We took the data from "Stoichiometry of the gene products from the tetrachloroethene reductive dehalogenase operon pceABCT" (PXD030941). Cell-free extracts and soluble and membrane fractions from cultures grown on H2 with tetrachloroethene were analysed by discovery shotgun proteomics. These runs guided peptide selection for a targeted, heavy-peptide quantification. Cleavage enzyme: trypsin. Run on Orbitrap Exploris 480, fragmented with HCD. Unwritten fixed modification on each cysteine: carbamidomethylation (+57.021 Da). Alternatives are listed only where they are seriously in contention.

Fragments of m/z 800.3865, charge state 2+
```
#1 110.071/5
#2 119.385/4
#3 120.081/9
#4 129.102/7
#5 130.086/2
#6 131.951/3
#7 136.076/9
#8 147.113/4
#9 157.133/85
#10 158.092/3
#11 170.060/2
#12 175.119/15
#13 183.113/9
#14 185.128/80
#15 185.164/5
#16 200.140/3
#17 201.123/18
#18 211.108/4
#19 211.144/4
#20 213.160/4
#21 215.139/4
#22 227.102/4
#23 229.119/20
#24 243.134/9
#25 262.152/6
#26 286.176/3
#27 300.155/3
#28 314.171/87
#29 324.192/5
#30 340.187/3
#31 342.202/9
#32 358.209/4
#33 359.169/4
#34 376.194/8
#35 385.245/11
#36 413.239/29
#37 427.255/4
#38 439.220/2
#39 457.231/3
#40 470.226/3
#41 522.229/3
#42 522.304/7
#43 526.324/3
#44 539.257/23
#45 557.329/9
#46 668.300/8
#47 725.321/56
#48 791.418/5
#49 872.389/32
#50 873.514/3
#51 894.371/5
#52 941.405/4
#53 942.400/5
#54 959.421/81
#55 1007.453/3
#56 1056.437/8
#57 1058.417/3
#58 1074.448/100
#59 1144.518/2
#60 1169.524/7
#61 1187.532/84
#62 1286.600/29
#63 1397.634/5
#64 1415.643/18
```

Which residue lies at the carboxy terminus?
Residue: arginine (R).

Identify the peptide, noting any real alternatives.
AIEVLDSFGEYNSR
Match probability: 0.99

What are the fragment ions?
175.119 y1, 262.152 y2, 376.194 y3, 539.257 y4, 668.300 y5, 725.321 y6, 872.389 y7, 959.421 y8, 1074.448 y9, 1187.532 y10, 1286.600 y11, 1415.643 y12, 185.128 b2, 314.171 b3, 413.239 b4, 526.324 b5, 158.092 y1-NH3, 359.169 y3-NH3, 522.229 y4-NH3, 941.405 y8-H2O, 942.400 y8-NH3, 1056.437 y9-H2O, 1169.524 y10-H2O, 1397.634 y12-H2O, 157.133 a2, 286.176 a3, 385.245 a4, 185.164 VL-CO internal, 201.123 EV-CO internal, 211.108 EV-H2O internal, 213.160 VL internal, 215.139 IE-CO internal, 229.119 EV internal, 243.134 IE internal, 324.192 IEV-H2O internal, 342.202 IEV internal, 457.231 EVLD internal, 120.081 imm F, 136.076 imm Y

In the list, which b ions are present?
b2, b3, b4 and b5.

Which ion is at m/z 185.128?
What appears at m/z 185.128 is b2, namely the first 2 residues (AI), charge 1+.

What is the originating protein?
LexA repressor (lexA, A0A857DJ77), residues 66 to 79.

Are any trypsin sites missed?
Zero missed sites.